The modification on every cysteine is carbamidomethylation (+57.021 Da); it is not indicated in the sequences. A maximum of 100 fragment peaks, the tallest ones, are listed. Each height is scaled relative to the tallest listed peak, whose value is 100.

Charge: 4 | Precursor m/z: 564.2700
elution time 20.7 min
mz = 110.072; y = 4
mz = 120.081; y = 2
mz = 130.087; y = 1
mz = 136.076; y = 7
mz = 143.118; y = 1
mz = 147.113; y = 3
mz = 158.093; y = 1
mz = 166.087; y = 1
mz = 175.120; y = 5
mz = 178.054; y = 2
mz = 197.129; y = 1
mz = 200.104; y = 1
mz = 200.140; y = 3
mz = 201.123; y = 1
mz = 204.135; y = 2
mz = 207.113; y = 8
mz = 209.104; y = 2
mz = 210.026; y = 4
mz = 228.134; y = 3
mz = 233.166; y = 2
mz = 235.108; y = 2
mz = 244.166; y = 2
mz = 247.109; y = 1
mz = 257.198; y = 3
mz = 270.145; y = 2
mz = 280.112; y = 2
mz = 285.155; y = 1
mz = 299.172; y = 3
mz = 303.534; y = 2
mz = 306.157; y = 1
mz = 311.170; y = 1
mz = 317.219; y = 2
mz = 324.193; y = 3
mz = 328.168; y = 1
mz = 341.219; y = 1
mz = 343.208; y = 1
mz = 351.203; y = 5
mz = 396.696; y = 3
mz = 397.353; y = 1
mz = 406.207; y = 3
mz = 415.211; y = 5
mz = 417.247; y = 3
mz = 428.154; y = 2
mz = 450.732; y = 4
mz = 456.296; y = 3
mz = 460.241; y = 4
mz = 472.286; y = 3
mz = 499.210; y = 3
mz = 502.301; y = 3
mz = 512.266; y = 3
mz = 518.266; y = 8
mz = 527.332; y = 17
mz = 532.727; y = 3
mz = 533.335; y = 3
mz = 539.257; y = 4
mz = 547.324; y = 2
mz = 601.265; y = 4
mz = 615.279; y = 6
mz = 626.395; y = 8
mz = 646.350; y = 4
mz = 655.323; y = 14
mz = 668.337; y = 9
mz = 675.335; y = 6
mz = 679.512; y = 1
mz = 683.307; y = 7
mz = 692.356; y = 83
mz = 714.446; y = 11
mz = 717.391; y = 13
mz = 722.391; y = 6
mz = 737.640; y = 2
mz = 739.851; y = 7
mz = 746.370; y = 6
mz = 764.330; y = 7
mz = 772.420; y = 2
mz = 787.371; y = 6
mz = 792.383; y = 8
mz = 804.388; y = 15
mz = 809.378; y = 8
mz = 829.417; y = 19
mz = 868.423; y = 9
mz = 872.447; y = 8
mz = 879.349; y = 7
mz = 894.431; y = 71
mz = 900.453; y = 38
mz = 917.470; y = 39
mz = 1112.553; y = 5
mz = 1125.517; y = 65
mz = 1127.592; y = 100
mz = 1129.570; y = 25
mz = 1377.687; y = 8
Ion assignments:
175.120 → y1+ +R
518.266 → y5+
655.323 → y6+ +H
328.168 → y6++
792.383 → y7+ +H
396.696 → y7++
683.307 → y12++
739.851 → y13++ +L
539.257 → y14+++ +H
324.193 → b3+ +[Gln->pyro-Glu]-QIV
158.093 → y1-NH3+
207.113 → b2-H2O+
872.447 → b8-NH3+
197.129 → a2+
110.072 → H immonium
Best match: [Gln->pyro-Glu]-QIVM[Oxidation]PAHLMNDNVHHANTGR, 90%
Formula: C94H148N32O29S2
Calculated mass: 2253.0531 Da
Mass error: -1.0 ppm
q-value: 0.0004
Source protein: Uncharacterized protein (CHLRE_17g701700v5, A8IQB8)
Protein positions: 293-312
Protein's organism: Chlamydomonas reinhardtii
Neutral mass: 2253.051 Da
Residues the ladder does not order: Q1-V3, M4-A6, M9-V13, A16-G19

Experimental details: The sample material stems from Chlamydomonas reinhardtii. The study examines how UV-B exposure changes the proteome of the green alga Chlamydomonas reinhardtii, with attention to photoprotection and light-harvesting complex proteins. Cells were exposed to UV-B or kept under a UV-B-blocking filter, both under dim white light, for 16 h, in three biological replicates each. Experimental condition: material: cells, membrane-enriched pellet; treatment: control (UV-B blocked); time: 16 h; medium: High Salt Medium. Proteins were subjected to digestion with trypsin. The spectra were recorded on Q Exactive HF.